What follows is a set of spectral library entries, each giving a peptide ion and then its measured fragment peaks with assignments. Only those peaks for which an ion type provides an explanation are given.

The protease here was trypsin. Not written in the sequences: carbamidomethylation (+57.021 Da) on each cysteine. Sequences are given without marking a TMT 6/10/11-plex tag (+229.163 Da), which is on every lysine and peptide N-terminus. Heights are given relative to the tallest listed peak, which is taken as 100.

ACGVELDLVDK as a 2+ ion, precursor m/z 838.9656
133.041 [14] immonium C(cam)
230.170 [100] cleaved tag
301.206 [19] b(1)
376.275 [60] y(1)
491.310 [28] y(2)
589.333 [14] a(4)
617.329 [27] b(4)
703.453 [35] y(4)
746.376 [27] b(5)
818.466 [36] y(5)
829.968 [24] precursor-18(2+)
830.463 [49] precursor-17(2+)
859.447 [15] b(6)
931.570 [25] y(6)
974.478 [75] b(7)
1060.596 [10] y(7)
1301.651 [16] b(10)
Posterior probability: 99%

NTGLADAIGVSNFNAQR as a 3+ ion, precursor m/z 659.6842
120.080 [13] immonium F
157.096 [20] GV internal
159.077 [13] TG internal
174.086 [10] SN-28 internal
175.118 [65] y(1)
187.069 [33] AD internal
200.103 [6] AQ internal
202.082 [19] SN internal
230.170 [12] cleaved tag
484.273 [7] b(3)-18
502.281 [42] b(3)
615.363 [80] b(4)
635.321 [14] y(5)
686.404 [16] b(5)
749.369 [28] y(6)
784.391 [7] b(6)-17
801.427 [100] b(6)
819.367 [15] y(7)-17
836.396 [79] y(7)
872.464 [97] b(7)
935.472 [19] y(8)
975.463 [14] y(9)-17
985.547 [10] b(8)
992.488 [65] y(9)
1042.577 [16] b(9)
Posterior probability: 99%

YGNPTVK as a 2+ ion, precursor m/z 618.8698
136.075 [9] immonium Y
230.169 [100] cleaved tag
365.236 [8] a(1)
376.274 [20] y(1)
393.232 [6] b(1)
450.257 [8] b(2)
475.341 [5] y(2)
536.300 [11] a(3)
564.296 [29] b(3)
576.393 [5] y(3)
610.357 [17] precursor-17(2+)
661.345 [5] b(4)
673.443 [41] y(4)
734.399 [5] a(5)
762.391 [16] b(5)
770.457 [4] y(5)-17
787.474 [5] y(5)
833.466 [3] a(6)
844.507 [20] y(6)
861.464 [8] b(6)
Posterior probability: 99%

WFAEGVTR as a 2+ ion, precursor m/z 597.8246
120.079 [27] immonium F
158.091 [76] y(1)-17
159.092 [29] immonium W
175.118 [100] y(1)
176.119 [16] y(1) iso1
201.084 [7] AE internal
230.170 [97] cleaved tag
259.141 [24] y(2)-17
388.255 [15] a(1)
416.244 [9] b(1)
432.255 [22] y(4)
561.296 [12] y(5)
563.314 [25] b(2)
588.820 [16] precursor-18(2+)
632.333 [28] y(6)
634.352 [28] b(3)
735.402 [10] a(4)
763.397 [25] b(4)
779.400 [67] y(7)
820.418 [55] b(5)
891.486 [13] a(6)
892.494 [13] a(6) iso1
919.486 [27] b(6)
1020.529 [14] b(7)
Posterior probability: 99%